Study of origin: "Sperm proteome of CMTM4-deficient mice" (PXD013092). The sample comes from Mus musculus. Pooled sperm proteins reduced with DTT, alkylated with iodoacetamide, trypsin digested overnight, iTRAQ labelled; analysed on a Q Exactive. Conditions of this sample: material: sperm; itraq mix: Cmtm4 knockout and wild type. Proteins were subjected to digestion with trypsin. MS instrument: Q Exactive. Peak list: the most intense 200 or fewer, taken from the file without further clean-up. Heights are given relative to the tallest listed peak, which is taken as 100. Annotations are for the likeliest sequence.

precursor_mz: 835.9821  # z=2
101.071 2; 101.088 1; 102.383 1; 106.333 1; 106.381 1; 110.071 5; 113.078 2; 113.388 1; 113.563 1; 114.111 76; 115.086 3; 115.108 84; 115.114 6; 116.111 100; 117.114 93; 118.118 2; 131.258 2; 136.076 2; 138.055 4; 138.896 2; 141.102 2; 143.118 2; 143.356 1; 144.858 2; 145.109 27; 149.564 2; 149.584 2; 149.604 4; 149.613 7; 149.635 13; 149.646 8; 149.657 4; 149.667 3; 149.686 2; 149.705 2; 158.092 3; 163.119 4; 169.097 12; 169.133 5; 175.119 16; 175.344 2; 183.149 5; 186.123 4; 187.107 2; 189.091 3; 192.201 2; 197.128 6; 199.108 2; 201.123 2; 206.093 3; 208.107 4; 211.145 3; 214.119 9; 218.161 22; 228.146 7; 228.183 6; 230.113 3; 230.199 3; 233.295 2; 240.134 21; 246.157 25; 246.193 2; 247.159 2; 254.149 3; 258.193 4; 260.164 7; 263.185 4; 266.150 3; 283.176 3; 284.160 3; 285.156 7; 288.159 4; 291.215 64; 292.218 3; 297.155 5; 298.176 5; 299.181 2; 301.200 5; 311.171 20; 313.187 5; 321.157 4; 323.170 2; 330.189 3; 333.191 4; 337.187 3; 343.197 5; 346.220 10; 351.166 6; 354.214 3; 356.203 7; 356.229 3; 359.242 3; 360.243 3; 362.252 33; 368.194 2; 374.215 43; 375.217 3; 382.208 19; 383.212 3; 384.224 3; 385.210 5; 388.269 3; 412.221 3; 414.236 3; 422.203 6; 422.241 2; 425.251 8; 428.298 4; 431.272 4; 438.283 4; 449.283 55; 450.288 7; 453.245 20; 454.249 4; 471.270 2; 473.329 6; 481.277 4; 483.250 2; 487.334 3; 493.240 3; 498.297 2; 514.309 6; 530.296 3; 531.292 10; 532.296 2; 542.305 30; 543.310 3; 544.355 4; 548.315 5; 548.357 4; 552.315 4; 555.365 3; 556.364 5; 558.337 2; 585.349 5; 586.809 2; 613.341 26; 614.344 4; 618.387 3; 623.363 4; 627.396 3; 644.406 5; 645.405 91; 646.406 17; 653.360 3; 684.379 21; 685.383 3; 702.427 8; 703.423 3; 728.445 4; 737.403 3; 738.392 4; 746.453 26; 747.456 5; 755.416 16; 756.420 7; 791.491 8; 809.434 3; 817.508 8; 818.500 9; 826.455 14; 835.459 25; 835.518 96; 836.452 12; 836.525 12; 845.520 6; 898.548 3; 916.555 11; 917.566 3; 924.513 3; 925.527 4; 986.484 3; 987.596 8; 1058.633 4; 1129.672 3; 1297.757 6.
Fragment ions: 101.07: imm. Q; 114.11: tag reporter; 115.11: tag reporter; 115.11: tag reporter; 116.11: tag reporter; 117.11: tag reporter; 118.12: tag reporter iso1; 141.10: PA-CO internal; 145.11: intact tag; 169.10: PA internal; 169.13: PV-CO internal; 187.11: VS internal; 197.13: PV internal; 199.11: TP internal; 201.12: VT internal; 214.12: AAA internal; 218.16: a1; 240.13: PAA internal; 246.16: b1; 247.16: b1 iso1; 266.15: PVS-H2O internal; 284.16: PVS internal; 285.16: AAAA internal; 291.22: y1; 292.22: y1 iso1; 297.16: QPA internal; 298.18: VTP internal; 299.18: VTP internal iso1; 311.17: PAAA internal; 313.19: AAAV internal; 343.20: AAVT internal; 346.22: a2; 356.20: b2-H2O; 362.25: y2; 368.19: QPAA internal; 374.22: b2; 375.22: b2 iso1; 382.21: PAAAA internal; 383.21: PAAAA internal iso1; 385.21: TPVS internal; 431.27: y3-H2O; 449.28: y3; 450.29: y3 iso1; 453.25: PAAAAA internal; 454.25: PAAAAA internal iso1; 471.27: b3; 514.31: a4; 542.31: b4; 543.31: b4 iso1; 548.36: y4; 585.35: a5; 613.34: b5; 614.34: b5 iso1; 627.40: y5-H2O; 645.41: y5; 646.41: y5 iso1; 684.38: b6; 685.38: b6 iso1; 728.45: y6-H2O; 737.40: b7-H2O; 738.39: b7-NH3; 746.45: y6; 747.46: y6 iso1; 755.42: b7; 756.42: b7 iso1; 809.43: b8-NH3; 826.46: b8; 845.52: y7; 898.55: y8-H2O; 916.56: y8; 917.57: y8 iso1; 925.53: b9; 987.60: y9; 1058.63: y10; 1129.67: y11; 1297.76: y13
Peptide call: [+144.1021]-TQPAAAAAVTPVSAK[+144.1021], probability 90%
PTMs: an iTRAQ 4-plex tag on the N-terminus and an iTRAQ 4-plex tag on K15; Elemental formula: C68[13C]6H127N19[15N]2O22; Precursor error: -6.6 ppm; Intensity explained: 70%; Cleavages seen: 14 of 14; Protein match: Golgi-associated RAB2B interactor protein 3 (Garin3, Q5STT6); Location: 242-256; Species: Mus musculus; Order not shown by the fragments: none